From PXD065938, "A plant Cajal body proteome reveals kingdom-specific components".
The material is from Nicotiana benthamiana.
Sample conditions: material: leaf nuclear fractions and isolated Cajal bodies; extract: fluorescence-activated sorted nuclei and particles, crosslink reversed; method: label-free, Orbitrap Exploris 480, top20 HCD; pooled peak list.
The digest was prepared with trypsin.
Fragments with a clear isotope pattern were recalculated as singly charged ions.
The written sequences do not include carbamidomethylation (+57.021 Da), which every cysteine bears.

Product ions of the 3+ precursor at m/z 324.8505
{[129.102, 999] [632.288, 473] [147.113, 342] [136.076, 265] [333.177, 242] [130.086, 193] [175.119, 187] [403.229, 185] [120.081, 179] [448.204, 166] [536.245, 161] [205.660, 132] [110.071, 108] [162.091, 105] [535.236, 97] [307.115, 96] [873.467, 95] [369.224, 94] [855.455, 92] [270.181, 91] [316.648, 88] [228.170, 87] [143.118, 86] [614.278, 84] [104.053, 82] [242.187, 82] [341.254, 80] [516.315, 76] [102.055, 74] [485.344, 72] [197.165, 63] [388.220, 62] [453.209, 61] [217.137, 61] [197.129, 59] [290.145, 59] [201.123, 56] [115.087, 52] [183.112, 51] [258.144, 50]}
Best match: VKLPSDGEK
Conf.: 99%
Modified residues: none
Elemental formula: C42H73N11O15
Calculated monoisotopic mass: 971.5288 Da
Error: +0.9 ppm
Explained intensity: 56%
Bond coverage: 7 of 8
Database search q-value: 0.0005
Measured neutral mass: 971.530 Da
Assignments: imm E = 102.055 | y1-H2O = 129.102 | y1-NH3 = 130.086 | y1 = 147.113 | b2 = 228.170 | y2-H2O = 258.144 | y6++ = 316.648 | y3 = 333.177 | b3 = 341.254 | y4 = 448.204 | y5 = 535.236 | y6-H2O = 614.278 | y6 = 632.288 | y8-H2O = 855.455 | y8 = 873.467